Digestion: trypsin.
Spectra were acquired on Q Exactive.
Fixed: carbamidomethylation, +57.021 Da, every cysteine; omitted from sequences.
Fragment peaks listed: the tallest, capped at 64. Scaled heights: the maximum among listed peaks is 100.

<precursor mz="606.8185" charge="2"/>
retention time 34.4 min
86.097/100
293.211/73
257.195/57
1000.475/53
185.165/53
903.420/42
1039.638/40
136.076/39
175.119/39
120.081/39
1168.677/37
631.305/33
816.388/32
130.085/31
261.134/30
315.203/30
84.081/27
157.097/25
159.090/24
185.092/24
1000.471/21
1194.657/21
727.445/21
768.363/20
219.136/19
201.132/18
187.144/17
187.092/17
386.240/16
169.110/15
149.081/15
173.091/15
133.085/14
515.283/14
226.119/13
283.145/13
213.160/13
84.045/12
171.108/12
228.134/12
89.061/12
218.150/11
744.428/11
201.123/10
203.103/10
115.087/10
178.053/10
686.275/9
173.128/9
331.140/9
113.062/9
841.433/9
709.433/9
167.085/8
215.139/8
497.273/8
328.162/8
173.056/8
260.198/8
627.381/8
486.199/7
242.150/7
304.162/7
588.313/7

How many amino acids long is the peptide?
Length: 11 residues.

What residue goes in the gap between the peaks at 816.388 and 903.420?
The interval measures 87.032 and matches serine (S), residue mass 87.032.

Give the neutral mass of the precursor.
The calculation (m/z − 1.00728) × 2 returns 1211.622 Da.

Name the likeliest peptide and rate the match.
LVPSWDEAPAK
Est. probability: 0.99

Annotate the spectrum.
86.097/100 Imm-L/I
293.211/73 unknown
257.195/57 unknown
1000.475/53 y9
185.165/53 a2
903.420/42 y8
1039.638/40 unknown
136.076/39 unknown
175.119/39 unknown
120.081/39 unknown
1168.677/37 unknown
631.305/33 unknown
816.388/32 y7
130.085/31 y1-NH3
261.134/30 unknown
315.203/30 y3
84.081/27 Imm-K-NH3
157.097/25 unknown
159.090/24 Imm-W
185.092/24 unknown
1000.471/21 unknown
1194.657/21 unknown
727.445/21 unknown
768.363/20 unknown
219.136/19 unknown
201.132/18 unknown
187.144/17 unknown
187.092/17 unknown
386.240/16 y4
169.110/15 unknown
149.081/15 unknown
173.091/15 unknown
133.085/14 unknown
515.283/14 y5
226.119/13 unknown
283.145/13 unknown
213.160/13 b2
84.045/12 Imm-E-H2O
171.108/12 unknown
228.134/12 unknown
89.061/12 unknown
218.150/11 y2
744.428/11 unknown
201.123/10 y2-NH3
203.103/10 unknown
115.087/10 unknown
178.053/10 unknown
686.275/9 internal-PSWDEA
173.128/9 unknown
331.140/9 unknown
113.062/9 unknown
841.433/9 unknown
709.433/9 unknown
167.085/8 unknown
215.139/8 unknown
497.273/8 y5-H2O
328.162/8 unknown
173.056/8 unknown
260.198/8 unknown
627.381/8 unknown
486.199/7 internal-PSWD
242.150/7 unknown
304.162/7 unknown
588.313/7 unknown

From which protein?
RNA helicase (LOC112278990, A0A2K1L0X0, Physcomitrium patens), residues 58 to 68.

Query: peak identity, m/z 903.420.
m/z 903.420 is due to y8, that is, the last 8 residues (SWDEAPAK), charge 1+.